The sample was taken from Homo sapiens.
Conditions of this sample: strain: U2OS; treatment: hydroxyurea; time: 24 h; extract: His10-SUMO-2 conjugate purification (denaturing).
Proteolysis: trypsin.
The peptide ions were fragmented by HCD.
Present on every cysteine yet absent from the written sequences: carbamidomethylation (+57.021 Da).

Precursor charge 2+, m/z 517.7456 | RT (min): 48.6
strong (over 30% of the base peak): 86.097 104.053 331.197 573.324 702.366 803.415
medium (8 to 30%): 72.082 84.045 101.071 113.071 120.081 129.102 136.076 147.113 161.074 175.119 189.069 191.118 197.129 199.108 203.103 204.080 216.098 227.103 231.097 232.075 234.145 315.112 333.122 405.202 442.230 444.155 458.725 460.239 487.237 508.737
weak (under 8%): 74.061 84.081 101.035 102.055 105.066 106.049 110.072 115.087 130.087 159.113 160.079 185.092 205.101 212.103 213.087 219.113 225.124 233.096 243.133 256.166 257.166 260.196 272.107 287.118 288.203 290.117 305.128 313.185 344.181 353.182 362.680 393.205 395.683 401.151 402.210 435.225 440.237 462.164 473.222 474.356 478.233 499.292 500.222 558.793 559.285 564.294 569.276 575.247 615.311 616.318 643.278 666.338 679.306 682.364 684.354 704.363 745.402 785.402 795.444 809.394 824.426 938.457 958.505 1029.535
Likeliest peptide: [+43.0058]-GMTELEPSK (99%)
Mass error: +1.6 ppm | Protein: Zinc transporter ZIP10 (SLC39A10, Q9ULF5) | Location: 42-50 | Species: Homo sapiens | Order taken from the database: none
Assigned peaks:
- imm(T), 74.061
- imm(E-18), 84.045
- imm(K-17), 84.081
- imm(L/I), 86.097
- b1, 101.035
- imm(E), 102.055
- imm(M), 104.053
- y1-18, 129.102
- y1-17, 130.087
- y1, 147.113
- internal PS, 185.092
- internal EP-28, 199.108
- internal TE-28, 203.103
- a2, 204.080
- internal MT-28, 205.101
- internal TE-18, 213.087
- internal EL-18, 225.124
- internal EP, 227.103
- internal TE, 231.097
- b2, 232.075
- internal MT, 233.096
- y2, 234.145
- internal EL, 243.133
- a3, 305.128
- y3-18, 313.185
- b3-18, 315.112
- y3, 331.197
- b3, 333.122
- internal TEL, 344.181
- y7-18^2, 393.205
- y7^2, 402.210
- y4-18, 442.230
- b4-18, 444.155
- y8-18^2, 458.725
- y4, 460.239
- b4, 462.164
- internal TELE, 473.222
- parent-18^2, 508.737
- y5, 573.324
- b5, 575.247
- y6-18, 684.354
- y6, 702.366
- y7-18, 785.402
- y7, 803.415